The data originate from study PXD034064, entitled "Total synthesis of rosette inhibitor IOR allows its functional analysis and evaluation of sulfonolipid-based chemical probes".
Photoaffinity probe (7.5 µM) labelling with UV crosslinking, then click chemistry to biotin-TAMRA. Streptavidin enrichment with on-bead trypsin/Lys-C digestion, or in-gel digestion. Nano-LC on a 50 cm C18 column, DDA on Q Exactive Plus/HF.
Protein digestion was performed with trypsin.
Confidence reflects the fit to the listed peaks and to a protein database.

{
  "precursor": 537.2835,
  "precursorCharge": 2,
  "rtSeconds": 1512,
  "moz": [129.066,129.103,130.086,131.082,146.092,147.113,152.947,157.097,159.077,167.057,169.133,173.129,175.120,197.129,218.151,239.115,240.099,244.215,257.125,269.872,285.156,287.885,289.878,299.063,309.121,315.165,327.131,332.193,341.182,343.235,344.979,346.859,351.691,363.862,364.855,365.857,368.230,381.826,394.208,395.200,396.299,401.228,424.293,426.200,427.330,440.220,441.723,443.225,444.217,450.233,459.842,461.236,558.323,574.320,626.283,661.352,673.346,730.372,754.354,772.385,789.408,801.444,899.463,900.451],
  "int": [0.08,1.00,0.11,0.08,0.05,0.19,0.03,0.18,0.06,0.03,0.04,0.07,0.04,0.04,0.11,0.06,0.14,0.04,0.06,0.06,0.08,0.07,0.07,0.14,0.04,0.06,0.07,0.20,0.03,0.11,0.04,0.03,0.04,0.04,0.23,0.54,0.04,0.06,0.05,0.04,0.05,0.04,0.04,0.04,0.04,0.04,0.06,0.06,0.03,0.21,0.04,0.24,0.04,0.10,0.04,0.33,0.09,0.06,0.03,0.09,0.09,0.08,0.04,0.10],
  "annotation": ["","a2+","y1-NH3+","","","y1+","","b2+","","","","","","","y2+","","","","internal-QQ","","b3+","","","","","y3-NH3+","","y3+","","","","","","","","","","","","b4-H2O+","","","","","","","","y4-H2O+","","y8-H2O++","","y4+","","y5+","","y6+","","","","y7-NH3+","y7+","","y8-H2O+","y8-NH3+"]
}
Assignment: GVQQSIENAK (prob. 99%)
Modifications: none
Intensity explained: 51%
Cleavages seen: 8 of 9
Measured neutral mass: 1072.552 Da
Peptide ends: one end was not made by the enzyme